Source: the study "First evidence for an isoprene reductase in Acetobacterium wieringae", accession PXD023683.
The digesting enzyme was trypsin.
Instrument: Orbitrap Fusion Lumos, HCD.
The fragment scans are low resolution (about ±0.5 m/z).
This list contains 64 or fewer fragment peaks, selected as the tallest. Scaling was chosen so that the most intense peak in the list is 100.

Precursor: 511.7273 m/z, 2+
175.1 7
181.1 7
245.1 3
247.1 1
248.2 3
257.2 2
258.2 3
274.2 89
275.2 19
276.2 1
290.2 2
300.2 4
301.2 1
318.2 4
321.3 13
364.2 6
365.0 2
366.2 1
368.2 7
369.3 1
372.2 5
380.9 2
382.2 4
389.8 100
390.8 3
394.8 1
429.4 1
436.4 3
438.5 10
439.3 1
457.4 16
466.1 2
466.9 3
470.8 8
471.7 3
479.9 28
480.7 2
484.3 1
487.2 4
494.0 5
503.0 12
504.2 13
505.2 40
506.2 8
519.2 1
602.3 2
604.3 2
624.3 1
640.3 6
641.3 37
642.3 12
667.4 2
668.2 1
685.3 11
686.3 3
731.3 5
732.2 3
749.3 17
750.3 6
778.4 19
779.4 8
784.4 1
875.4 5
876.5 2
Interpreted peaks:
mz,ion
175.1,y1
274.2,y2
504.2,y4
641.3,y5
321.3,y5^2+
778.4,y6
389.8,y6^2+
875.4,y7
438.5,y7^2+
245.1,b2
382.2,b3
519.2,b4
749.3,b6
257.2,y2-17
372.2,y3-17
487.2,y4-17
364.2,b3-18
731.3,b6-18
503.0,precursor-18^2+
365.0,b3-18 isotope
642.3,y5 isotope
750.3,b6 isotope
779.4,y6 isotope
876.5,y7 isotope
Best hit: M(+15.99)PHHDDVR - firm, 99%
Monoisotopic mass: 1021.4400 Da
Share of listed intensity explained: 64%
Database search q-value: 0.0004